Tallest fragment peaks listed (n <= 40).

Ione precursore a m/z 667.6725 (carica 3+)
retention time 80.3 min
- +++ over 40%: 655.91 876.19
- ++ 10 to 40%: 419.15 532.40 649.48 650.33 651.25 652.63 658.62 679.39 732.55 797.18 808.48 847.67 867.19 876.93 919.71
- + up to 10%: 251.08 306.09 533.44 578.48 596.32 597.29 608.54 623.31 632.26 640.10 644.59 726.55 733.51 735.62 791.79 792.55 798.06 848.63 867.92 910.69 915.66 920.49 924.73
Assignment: YSGTEIKLDGEEFLIMR - confident, 99%
Modified residues: none
Molecular formula: C89H141N21O29S
Calculated mass: 1999.9925 Da
Mass error: +1.6 ppm
Share of listed intensity explained: 55%
Bond coverage: 10 of 16
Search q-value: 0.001
From protein: Co-chaperonin GroES (groES, A0A7W8E5M4)
Location: 73-89
Matched peaks:
251.08  b2
306.09  y2
419.15  y3
532.40  y4
533.44  y4 iso1
597.29  b11++
623.31  a6
679.39  y5
732.55  y12++
735.62  b13++
791.79  b14++
797.18  y13++
808.48  y6
847.67  y14++
867.19  y15-H2O++
876.19  y15++
910.69  y16-H2O++
919.71  y16++

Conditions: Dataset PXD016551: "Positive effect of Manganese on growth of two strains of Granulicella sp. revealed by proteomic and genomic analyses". Sample from Granulicella sp. Recorded for this sample: strain: 5B5; genome: CP046444; material: cells (cytosolic protein extract); time: day 4 of growth; medium: PSYL5 medium. enzyme=trypsin. For these measurements the instrument was LTQ Orbitrap Velos and fragmentation was done by CID. Fragment m/z values are accurate only to about 0.5.